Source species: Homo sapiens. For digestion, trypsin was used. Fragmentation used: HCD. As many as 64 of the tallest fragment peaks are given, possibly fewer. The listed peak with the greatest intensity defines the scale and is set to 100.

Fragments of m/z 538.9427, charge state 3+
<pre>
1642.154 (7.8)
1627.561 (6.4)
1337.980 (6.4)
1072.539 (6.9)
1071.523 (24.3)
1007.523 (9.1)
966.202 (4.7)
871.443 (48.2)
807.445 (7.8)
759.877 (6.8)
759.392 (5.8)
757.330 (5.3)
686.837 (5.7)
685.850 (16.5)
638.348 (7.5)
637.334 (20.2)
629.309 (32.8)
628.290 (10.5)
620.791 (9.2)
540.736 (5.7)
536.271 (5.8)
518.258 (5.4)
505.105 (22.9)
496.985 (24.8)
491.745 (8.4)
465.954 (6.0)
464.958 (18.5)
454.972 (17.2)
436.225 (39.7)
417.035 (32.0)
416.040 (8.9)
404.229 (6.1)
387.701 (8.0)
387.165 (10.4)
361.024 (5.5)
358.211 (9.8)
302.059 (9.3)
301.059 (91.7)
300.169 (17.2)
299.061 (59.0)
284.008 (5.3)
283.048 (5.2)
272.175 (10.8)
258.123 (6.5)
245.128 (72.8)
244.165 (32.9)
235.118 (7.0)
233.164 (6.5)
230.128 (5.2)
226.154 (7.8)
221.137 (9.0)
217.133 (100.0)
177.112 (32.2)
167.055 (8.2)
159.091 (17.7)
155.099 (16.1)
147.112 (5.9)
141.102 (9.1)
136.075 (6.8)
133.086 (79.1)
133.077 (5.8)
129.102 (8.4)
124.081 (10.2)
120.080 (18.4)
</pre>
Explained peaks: 147.112 is y(1) | 244.165 is y(2) | 637.334 is y(5) | 387.701 is y(6)++ | 871.443 is y(7) | 436.225 is y(7)++ | 1071.523 is y(9) | 536.271 is y(9)++ | 629.309 is y(10)++ | 685.850 is y(11)++ | 759.392 is y(12)++ | 245.128 is b(2) | 358.211 is b(3) | 129.102 is y(1)-H2O | 226.154 is y(2)-H2O | 807.445 is y(7)-CH4SO | 404.229 is y(7)-CH4SO++ | 491.745 is y(8)-H2O++ | 1007.523 is y(9)-CH4SO | 620.791 is y(10)-NH3++ | 217.133 is a(2) | 230.128 is internal WA-CO | 235.118 is internal PH | 258.123 is internal WA | 272.175 is internal IW-CO | 300.169 is internal IW | 387.165 is internal WAE | 628.290 is internal PHFM[Oxidation]V | 120.080 is immonium F | 159.091 is immonium W
Peptide candidates:
1) PFIWAEPHFM[Oxidation]VPK (99%)
Modified residues: oxidation on M10
Error: -0.1 ppm
Share of listed intensity explained: 51%
Protein's organism: Homo sapiens